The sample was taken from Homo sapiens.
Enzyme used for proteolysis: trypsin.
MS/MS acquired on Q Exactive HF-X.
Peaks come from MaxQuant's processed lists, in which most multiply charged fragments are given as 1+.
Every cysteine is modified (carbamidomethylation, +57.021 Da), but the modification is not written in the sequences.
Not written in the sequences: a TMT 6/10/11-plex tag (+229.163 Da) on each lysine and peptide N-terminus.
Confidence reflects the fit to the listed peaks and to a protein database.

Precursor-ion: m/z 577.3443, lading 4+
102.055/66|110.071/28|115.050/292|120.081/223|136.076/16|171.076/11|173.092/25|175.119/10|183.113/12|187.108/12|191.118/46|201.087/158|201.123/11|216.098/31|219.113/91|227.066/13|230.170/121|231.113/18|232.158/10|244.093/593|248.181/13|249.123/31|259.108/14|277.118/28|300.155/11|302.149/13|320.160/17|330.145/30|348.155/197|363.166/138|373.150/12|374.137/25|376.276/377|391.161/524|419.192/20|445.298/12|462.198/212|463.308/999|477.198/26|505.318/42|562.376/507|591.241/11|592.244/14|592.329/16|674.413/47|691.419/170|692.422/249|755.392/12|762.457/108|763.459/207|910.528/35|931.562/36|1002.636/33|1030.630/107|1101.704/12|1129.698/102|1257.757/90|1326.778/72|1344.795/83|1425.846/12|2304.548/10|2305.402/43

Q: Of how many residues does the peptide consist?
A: 15 residues.

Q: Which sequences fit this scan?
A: TKENVVQSVTSVAEK
Reliability: 0.99

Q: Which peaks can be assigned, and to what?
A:
102.055 immonium E
230.170 intact tag
376.276 y1
505.318 y2
762.457 y5
931.562 b4
1002.636 a5
1030.630 b5
1101.704 a6
1129.698 b6
1257.757 b7
1326.778 b8-H2O
1344.795 b8
1425.846 b9-H2O